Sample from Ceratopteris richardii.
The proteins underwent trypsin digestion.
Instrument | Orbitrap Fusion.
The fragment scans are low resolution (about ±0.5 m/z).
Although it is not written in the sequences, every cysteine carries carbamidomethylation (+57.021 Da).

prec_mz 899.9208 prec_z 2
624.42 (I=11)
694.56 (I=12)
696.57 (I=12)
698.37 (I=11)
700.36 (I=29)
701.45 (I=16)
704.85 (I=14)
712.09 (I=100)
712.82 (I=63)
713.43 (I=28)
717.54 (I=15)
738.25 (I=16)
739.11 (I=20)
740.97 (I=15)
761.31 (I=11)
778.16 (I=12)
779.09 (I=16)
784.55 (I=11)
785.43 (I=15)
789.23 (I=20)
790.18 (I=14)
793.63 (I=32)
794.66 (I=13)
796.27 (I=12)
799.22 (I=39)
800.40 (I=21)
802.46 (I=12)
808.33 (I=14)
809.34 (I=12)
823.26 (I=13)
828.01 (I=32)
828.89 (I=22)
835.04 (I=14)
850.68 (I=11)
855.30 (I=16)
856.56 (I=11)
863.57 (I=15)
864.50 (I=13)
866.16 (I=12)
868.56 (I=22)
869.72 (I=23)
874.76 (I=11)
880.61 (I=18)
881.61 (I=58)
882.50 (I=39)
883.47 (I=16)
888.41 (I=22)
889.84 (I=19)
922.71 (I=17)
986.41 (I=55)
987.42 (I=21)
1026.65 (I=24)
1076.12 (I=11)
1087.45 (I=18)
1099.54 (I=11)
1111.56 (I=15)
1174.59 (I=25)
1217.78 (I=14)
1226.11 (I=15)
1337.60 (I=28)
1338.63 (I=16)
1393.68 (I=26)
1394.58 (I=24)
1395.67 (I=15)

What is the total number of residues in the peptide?
15 residues in total.

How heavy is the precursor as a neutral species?
That works out to 1797.827 Da: (m/z − 1.00728) × 2.

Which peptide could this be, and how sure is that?
VNTFYSTPSFYVDMK
Confidence: confident

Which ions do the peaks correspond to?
{"802.46": "y6", "986.41": "y8 +PS", "1087.45": "y9 +T", "1174.59": "y10 +S", "1337.60": "y11 +Y", "793.63": "y13²⁺ +TF", "712.09": "b6", "796.27": "b7-NH3", "987.42": "y8 M+1", "1338.63": "y11 M+1"}

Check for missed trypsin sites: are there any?
Missed sites: 0.

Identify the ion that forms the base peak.
Peak at m/z 712.09, assigned b6: the first 6 residues (VNTFYS), charge 1+.

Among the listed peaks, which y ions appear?
y6, y8, y9, y10, y11 and y13.